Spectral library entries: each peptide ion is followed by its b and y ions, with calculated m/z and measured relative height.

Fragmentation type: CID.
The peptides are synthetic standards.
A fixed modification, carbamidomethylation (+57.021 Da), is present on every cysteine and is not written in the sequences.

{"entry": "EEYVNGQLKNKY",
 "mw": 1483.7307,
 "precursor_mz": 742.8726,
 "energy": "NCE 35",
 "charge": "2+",
 "mz_array": [259.092, 310.176, 422.156, 424.219, 425.743, 482.764, 521.224, 531.267, 532.298, 552.314, 588.288, 613.830, 635.267, 652.336, 665.398, 678.351, 692.289, 793.457, 820.347, 850.478, 933.431, 964.521, 1061.526, 1063.589, 1175.569, 1226.653],
 "intensity_array": [0.075, 0.150, 0.150, 0.275, 0.025, 0.100, 0.100, 0.050, 0.125, 0.225, 0.150, 0.850, 0.225, 1.000, 0.300, 0.275, 0.050, 0.025, 0.075, 0.325, 0.150, 0.575, 0.150, 0.125, 0.175, 0.050],
 "annotation": ["b_2", "y_2", "b_3", "y_3", "y_7²⁺", "y_8²⁺", "b_4", "b_9²⁺", "y_9²⁺", "y_4", "b_10²⁺", "y_10²⁺", "b_5", "b_11²⁺", "y_5", "y_11²⁺", "b_6", "y_6", "b_7", "y_7", "b_8", "y_8", "b_9", "y_9", "b_10", "y_10"]}

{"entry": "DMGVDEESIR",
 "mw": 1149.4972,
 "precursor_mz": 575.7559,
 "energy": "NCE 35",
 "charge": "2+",
 "mz_array": [175.119, 247.075, 288.203, 304.096, 375.235, 403.165, 452.722, 504.278, 518.192, 633.320, 647.234, 748.347, 776.277, 847.416, 863.309, 904.437, 976.393],
 "intensity_array": [0.020, 0.170, 0.030, 0.200, 0.300, 0.330, 0.040, 0.080, 0.090, 0.100, 0.030, 1.000, 0.050, 0.090, 0.020, 0.680, 0.040],
 "annotation": ["y_1", "b_2", "y_2", "b_3", "y_3", "b_4", "y_8²⁺", "y_4", "b_5", "y_5", "b_6", "y_6", "b_7", "y_7", "b_8", "y_8", "b_9"]}

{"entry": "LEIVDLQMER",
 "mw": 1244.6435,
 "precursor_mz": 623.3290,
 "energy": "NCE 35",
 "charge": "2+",
 "mz_array": [243.134, 304.162, 356.218, 435.202, 445.724, 455.286, 502.266, 563.261, 566.787, 570.313, 676.345, 683.397, 791.372, 811.456, 890.440, 942.496, 1003.524, 1071.539, 1132.567],
 "intensity_array": [0.510, 0.100, 0.360, 0.290, 0.020, 0.190, 0.350, 0.340, 0.070, 0.190, 0.270, 0.160, 1.000, 0.160, 0.860, 0.090, 0.940, 0.090, 0.030],
 "annotation": ["b_2", "y_2", "b_3", "y_3", "y_7²⁺", "b_4", "y_8²⁺", "y_4", "y_9²⁺", "b_5", "y_5", "b_6", "y_6", "b_7", "y_7", "b_8", "y_8", "b_9", "y_9"]}

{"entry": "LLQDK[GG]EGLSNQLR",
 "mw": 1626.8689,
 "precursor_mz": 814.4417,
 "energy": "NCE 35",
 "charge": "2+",
 "mz_array": [288.203, 355.234, 365.714, 416.262, 470.261, 530.305, 579.815, 617.337, 637.328, 701.358, 712.399, 727.386, 730.421, 757.900, 787.442, 841.441, 898.463, 916.485, 1011.547, 1098.579, 1158.623, 1212.622, 1273.650, 1340.680, 1401.708, 1453.765],
 "intensity_array": [0.090, 0.070, 0.010, 0.090, 0.130, 0.310, 0.110, 1.000, 0.050, 0.250, 0.230, 0.030, 0.190, 0.830, 0.970, 0.380, 0.160, 0.620, 0.510, 0.140, 0.360, 0.080, 0.350, 0.090, 0.070, 0.170],
 "annotation": ["y_2", "b_3", "y_6²⁺", "y_3", "b_4", "y_4", "y_9²⁺", "y_5", "y_10²⁺", "y_11²⁺", "b_5", "b_12²⁺", "y_6", "y_12²⁺", "y_7", "b_6", "b_7", "y_8", "b_8", "b_9", "y_9", "b_10", "y_10", "b_11", "y_11", "b_12"]}

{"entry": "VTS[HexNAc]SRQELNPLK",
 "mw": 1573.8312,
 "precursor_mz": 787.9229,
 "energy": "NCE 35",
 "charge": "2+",
 "mz_array": [260.197, 357.250, 421.243, 431.717, 471.293, 491.235, 499.293, 542.809, 584.377, 658.328, 687.865, 713.419, 714.870, 734.368, 738.389, 841.478, 862.427, 991.469, 997.579, 1084.611, 1104.553, 1218.596, 1315.649, 1374.722, 1428.733],
 "intensity_array": [0.030, 0.590, 0.010, 0.010, 0.130, 0.020, 0.060, 0.050, 0.370, 0.050, 0.150, 0.060, 0.040, 0.070, 0.140, 0.070, 0.030, 0.390, 0.030, 0.060, 0.200, 1.000, 0.010, 0.120, 0.250],
 "annotation": ["y_2", "y_3", "y_7²⁺", "b_6²⁺", "y_4", "b_3", "y_8²⁺", "y_9²⁺", "y_5", "b_10²⁺", "y_10²⁺", "y_6", "b_11²⁺", "b_5", "y_11²⁺", "y_7", "b_6", "b_7", "y_8", "y_9", "b_8", "b_9", "b_10", "y_10", "b_11"]}

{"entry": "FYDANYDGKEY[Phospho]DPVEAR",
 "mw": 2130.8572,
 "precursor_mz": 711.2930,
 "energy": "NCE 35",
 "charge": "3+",
 "mz_array": [246.156, 286.164, 311.139, 375.199, 426.166, 497.203, 529.713, 571.320, 593.761, 602.251, 611.246, 622.271, 679.785, 686.347, 761.317, 774.309, 781.280, 818.338, 853.857, 889.336, 911.370, 929.376, 943.861, 992.902, 1058.419, 1243.535],
 "intensity_array": [0.020, 0.020, 0.060, 0.020, 0.040, 0.020, 0.020, 0.140, 0.030, 0.030, 0.030, 0.060, 0.110, 0.050, 0.090, 0.020, 0.120, 0.130, 0.180, 0.030, 1.000, 0.030, 0.010, 0.110, 0.010, 0.010],
 "annotation": ["y_2", "y_5²⁺", "b_2", "y_3", "b_3", "b_4", "y_8²⁺", "y_5", "y_9²⁺", "b_10²⁺", "b_5", "y_10²⁺", "y_11²⁺", "y_6", "y_12²⁺", "b_6", "b_12²⁺", "y_13²⁺", "y_14²⁺", "b_7", "y_15²⁺", "y_7", "b_15²⁺", "y_16²⁺", "y_8", "y_10"]}

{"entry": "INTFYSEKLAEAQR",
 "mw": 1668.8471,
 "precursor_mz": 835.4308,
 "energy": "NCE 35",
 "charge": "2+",
 "mz_array": [303.178, 329.182, 374.215, 408.240, 472.762, 476.250, 492.245, 503.257, 516.278, 574.294, 584.306, 597.809, 639.314, 648.827, 671.344, 684.346, 687.378, 726.346, 748.375, 778.889, 815.473, 983.483, 1031.548, 1096.567, 1167.604, 1296.647, 1367.684, 1495.743],
 "intensity_array": [0.110, 0.010, 0.550, 0.020, 0.020, 0.020, 0.030, 0.820, 0.060, 1.000, 0.060, 0.020, 0.040, 0.010, 0.080, 0.010, 0.620, 0.110, 0.030, 0.790, 0.040, 0.230, 0.030, 0.370, 0.380, 0.320, 0.100, 0.170],
 "annotation": ["y_2", "b_3", "y_3", "y_7²⁺", "y_8²⁺", "b_4", "b_8²⁺", "y_4", "y_9²⁺", "y_5", "b_10²⁺", "y_10²⁺", "b_5", "b_11²⁺", "y_11²⁺", "b_12²⁺", "y_6", "b_6", "b_13²⁺", "y_13²⁺", "y_7", "b_8", "y_9", "b_9", "b_10", "b_11", "b_12", "b_13"]}

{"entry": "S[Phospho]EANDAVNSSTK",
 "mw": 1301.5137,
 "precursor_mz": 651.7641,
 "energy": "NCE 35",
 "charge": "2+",
 "mz_array": [248.160, 297.048, 335.193, 368.085, 422.225, 468.225, 482.128, 503.744, 536.267, 568.265, 597.155, 635.336, 668.192, 706.373, 767.261, 821.400, 881.304, 935.443, 968.336, 1006.480, 1055.368, 1156.415],
 "intensity_array": [0.060, 0.090, 0.130, 0.230, 0.300, 0.040, 0.130, 0.050, 1.000, 0.020, 0.100, 0.530, 0.010, 0.390, 0.080, 0.360, 0.070, 0.530, 0.040, 0.270, 0.010, 0.020],
 "annotation": ["y_2", "b_2", "y_3", "b_3", "y_4", "y_9²⁺", "b_4", "y_10²⁺", "y_5", "y_11²⁺", "b_5", "y_6", "b_6", "y_7", "b_7", "y_8", "b_8", "y_9", "b_9", "y_10", "b_10", "b_11"]}

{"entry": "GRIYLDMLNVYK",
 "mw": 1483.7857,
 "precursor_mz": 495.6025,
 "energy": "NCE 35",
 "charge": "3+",
 "mz_array": [147.113, 205.126, 214.130, 245.642, 262.147, 302.184, 310.176, 318.689, 327.214, 359.698, 384.210, 409.245, 425.218, 441.723, 481.760, 490.277, 523.287, 538.781, 579.797, 588.316, 603.361, 636.372, 669.847, 714.389, 718.388, 767.412, 849.429, 882.439],
 "intensity_array": [0.030, 0.090, 0.020, 0.040, 0.020, 0.120, 0.170, 0.180, 0.030, 0.240, 0.270, 0.140, 0.600, 0.210, 1.000, 0.070, 0.650, 0.090, 0.030, 0.160, 0.210, 0.470, 0.130, 0.040, 0.210, 0.170, 0.100, 0.090],
 "annotation": ["y_1", "y_3²⁺", "b_2", "b_4²⁺", "y_4²⁺", "b_5²⁺", "y_2", "y_5²⁺", "b_3", "b_6²⁺", "y_6²⁺", "y_3", "b_7²⁺", "y_7²⁺", "b_8²⁺", "b_4", "y_4", "b_9²⁺", "y_9²⁺", "b_10²⁺", "b_5", "y_5", "b_11²⁺", "y_11²⁺", "b_6", "y_6", "b_7", "y_7"]}

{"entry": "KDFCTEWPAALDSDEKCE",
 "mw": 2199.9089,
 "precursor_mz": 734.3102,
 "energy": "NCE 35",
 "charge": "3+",
 "mz_array": [244.129, 276.118, 308.091, 340.631, 391.198, 436.186, 441.661, 484.203, 498.203, 532.729, 533.721, 551.228, 565.229, 568.247, 569.240, 603.766, 617.766, 652.276, 660.308, 680.256, 710.806, 717.822, 761.338, 767.288, 775.327, 781.319, 818.851, 825.851, 882.315, 883.372, 905.867, 947.420, 967.398, 979.401, 995.399, 1027.435, 1036.914, 1064.451, 1066.436, 1135.488, 1137.473, 1206.525, 1234.526, 1319.609],
 "intensity_array": [0.020, 0.040, 0.080, 0.010, 0.020, 0.110, 0.020, 0.020, 0.060, 0.080, 0.080, 0.050, 0.100, 0.130, 0.080, 0.430, 0.270, 0.150, 1.000, 0.290, 0.130, 0.330, 0.120, 0.140, 0.030, 0.110, 0.080, 0.100, 0.330, 0.360, 0.050, 0.480, 0.260, 0.070, 0.180, 0.950, 0.140, 0.040, 0.050, 0.070, 0.040, 0.100, 0.030, 0.040],
 "annotation": ["b_2", "b_4²⁺", "y_2", "y_5²⁺", "b_3", "y_3", "y_7²⁺", "b_7²⁺", "y_8²⁺", "b_8²⁺", "y_9²⁺", "b_4", "y_4", "b_9²⁺", "y_10²⁺", "b_10²⁺", "y_11²⁺", "b_5", "b_11²⁺", "y_5", "y_12²⁺", "b_12²⁺", "b_13²⁺", "y_6", "y_13²⁺", "b_6", "b_14²⁺", "y_14²⁺", "y_7", "b_15²⁺", "y_15²⁺", "b_16²⁺", "b_7", "y_16²⁺", "y_8", "b_17²⁺", "y_17²⁺", "b_8", "y_9", "b_9", "y_10", "b_10", "y_11", "b_11"]}

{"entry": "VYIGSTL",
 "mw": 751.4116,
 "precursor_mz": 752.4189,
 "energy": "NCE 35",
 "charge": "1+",
 "mz_array": [233.150, 263.139, 320.182, 376.223, 377.203, 433.245, 490.287, 520.277, 621.324, 653.350],
 "intensity_array": [0.010, 0.080, 0.030, 0.080, 0.040, 0.190, 1.000, 0.190, 0.460, 0.050],
 "annotation": ["y_2", "b_2", "y_3", "b_3", "y_4", "b_4", "y_5", "b_5", "b_6", "y_6"]}

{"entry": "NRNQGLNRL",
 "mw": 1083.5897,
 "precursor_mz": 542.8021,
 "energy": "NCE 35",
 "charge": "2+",
 "mz_array": [271.151, 288.203, 385.194, 402.246, 477.255, 485.781, 513.253, 515.330, 570.274, 572.352, 683.358, 700.410, 797.401, 814.453, 953.502],
 "intensity_array": [0.050, 0.010, 0.040, 0.020, 0.280, 1.000, 0.050, 0.100, 0.020, 0.040, 0.050, 0.040, 0.040, 0.070, 0.020],
 "annotation": ["b_2", "y_2", "b_3", "y_3", "b_8²⁺", "y_8²⁺", "b_4", "y_4", "b_5", "y_5", "b_6", "y_6", "b_7", "y_7", "b_8"]}